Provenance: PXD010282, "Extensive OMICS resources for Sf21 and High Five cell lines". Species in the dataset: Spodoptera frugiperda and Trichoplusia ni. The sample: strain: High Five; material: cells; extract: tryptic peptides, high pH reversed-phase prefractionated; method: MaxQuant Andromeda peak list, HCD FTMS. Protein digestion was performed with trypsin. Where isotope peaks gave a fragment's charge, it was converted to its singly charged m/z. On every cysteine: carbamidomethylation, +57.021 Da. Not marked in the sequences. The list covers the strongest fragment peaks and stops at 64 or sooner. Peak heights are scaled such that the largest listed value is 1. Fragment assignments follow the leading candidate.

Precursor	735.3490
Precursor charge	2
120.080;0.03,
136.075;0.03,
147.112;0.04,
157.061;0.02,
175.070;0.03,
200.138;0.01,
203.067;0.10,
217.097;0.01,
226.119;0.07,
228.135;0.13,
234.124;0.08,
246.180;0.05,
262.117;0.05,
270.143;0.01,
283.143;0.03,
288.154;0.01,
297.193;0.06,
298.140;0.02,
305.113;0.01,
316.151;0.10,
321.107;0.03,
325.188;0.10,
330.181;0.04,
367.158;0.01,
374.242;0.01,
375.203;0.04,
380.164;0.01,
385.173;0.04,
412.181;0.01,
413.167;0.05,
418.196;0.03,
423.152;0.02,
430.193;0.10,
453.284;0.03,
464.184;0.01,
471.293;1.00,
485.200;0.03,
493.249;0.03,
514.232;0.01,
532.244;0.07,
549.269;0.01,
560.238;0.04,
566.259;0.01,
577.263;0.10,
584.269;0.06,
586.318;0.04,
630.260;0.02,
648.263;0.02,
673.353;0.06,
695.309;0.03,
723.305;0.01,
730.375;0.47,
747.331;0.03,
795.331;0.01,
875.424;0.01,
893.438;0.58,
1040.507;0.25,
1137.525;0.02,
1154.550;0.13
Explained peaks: 147.112 [y1+], 246.180 [y2+], 374.242 [y4+], 471.293 [y5+], 586.318 [y6+], 673.353 [y7+], 730.375 [y8+], 893.438 [y9+], 1040.507 [y10+], 1154.550 [y11+], 203.067 [b2+], 316.151 [b3+], 430.193 [b4+], 577.263 [b5+], 875.424 [y9-H2O+], 1137.525 [y11-NH3+], 298.140 [b3-H2O+], 412.181 [b4-H2O+], 413.167 [b4-NH3+], 560.238 [b5-NH3+], 723.305 [b6-NH3+], 175.070 [a2+], 288.154 [a3+], 549.269 [a5+], 200.138 [internal LN-CO], 226.119 [internal PGA], 228.135 [internal LN], 234.124 [internal NF-CO], 262.117 [internal NF], 325.188 [internal PGAV], 375.203 [internal LNF], 423.152 [internal YGSD], 120.080 [imm. F], 136.075 [imm. Y]
Peptide call: SDLNFYGSDPGAVK (confidence 0.99)
Modified residues: none
Chemical formula: C65H96N16O23
Monoisotopic mass: 1468.6834 Da
Explained intensity: 85%
Observed mass: 1468.683 Da
Stretches of unproven order: S1-D2, G11-A12